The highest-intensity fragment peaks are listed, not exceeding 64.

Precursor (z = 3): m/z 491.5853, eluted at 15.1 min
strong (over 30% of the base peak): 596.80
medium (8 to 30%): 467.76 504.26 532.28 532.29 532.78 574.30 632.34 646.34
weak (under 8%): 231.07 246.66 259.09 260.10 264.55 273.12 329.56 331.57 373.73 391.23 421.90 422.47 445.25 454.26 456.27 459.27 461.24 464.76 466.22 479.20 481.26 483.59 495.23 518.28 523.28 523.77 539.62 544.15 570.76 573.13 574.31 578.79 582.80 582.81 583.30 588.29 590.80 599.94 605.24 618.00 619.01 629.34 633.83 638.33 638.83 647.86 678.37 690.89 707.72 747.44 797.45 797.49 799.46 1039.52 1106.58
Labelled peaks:
* 273.12 = b3 +ANS
* 797.45 = b8
* 467.76 = b9^2+ +H
* 532.28 = b10^2+ +E
* 596.80 = b11^2+ +E
* 646.34 = b12^2+ +V
* 523.28 = b10-H2O^2+
* 523.77 = b10-NH3^2+
* 588.29 = b11-NH3^2+
* 259.09 = internal EE
Top candidate: ANSPKSIVHEEVY (99%)
Calculated monoisotopic mass: 1471.7307 Da
Share of listed intensity explained: 42%
Bond coverage: 6 of 12
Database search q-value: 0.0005
Measured neutral mass: 1471.734 Da
Residues the ladder does not order: A1-S3, P4-V8

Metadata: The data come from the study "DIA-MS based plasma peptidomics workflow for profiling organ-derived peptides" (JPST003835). Biological source: Mus musculus. Conditions of this sample: material: muscle; extract: endogenous peptide extract. No protease digestion was performed before the peptides were measured. Spectra were acquired on timsTOF HT.